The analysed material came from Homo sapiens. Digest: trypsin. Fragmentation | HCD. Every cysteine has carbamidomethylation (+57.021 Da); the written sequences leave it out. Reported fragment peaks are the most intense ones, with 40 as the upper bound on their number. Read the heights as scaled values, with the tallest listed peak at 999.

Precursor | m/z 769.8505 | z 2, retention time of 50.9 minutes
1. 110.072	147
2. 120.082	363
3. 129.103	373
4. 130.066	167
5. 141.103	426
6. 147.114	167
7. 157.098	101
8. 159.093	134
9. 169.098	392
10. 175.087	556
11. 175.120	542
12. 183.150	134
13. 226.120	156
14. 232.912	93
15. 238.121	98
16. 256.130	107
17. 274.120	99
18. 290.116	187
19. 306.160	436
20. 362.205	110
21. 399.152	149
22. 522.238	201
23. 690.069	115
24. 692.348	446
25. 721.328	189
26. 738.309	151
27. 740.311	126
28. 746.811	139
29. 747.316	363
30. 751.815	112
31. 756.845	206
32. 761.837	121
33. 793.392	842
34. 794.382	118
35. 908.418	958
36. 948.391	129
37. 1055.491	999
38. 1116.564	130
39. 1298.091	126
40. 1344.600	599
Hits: {"(ac)-APSWFDTGLSEMR": "90%"}
Modified residues: acetylation on the N-terminus
Monoisotopic mass: 1537.6871 Da
Backbone bonds with an ion: 7 of 12
From protein: Alpha-crystallin B chain (CRYAB, P02511)
Position in protein: 57-69
Stretches of unproven order: A1-W4, G8-L9, S10-E11
Matched peaks: 120.08 is immonium F | 159.09 is immonium W | 175.12 is y1+ | 274.12 is internal SW | 306.16 is y2+ | 522.24 is y4+ | 692.35 is y6+ | 793.39 is y7+ | 908.42 is y8+ | 1055.49 is y9+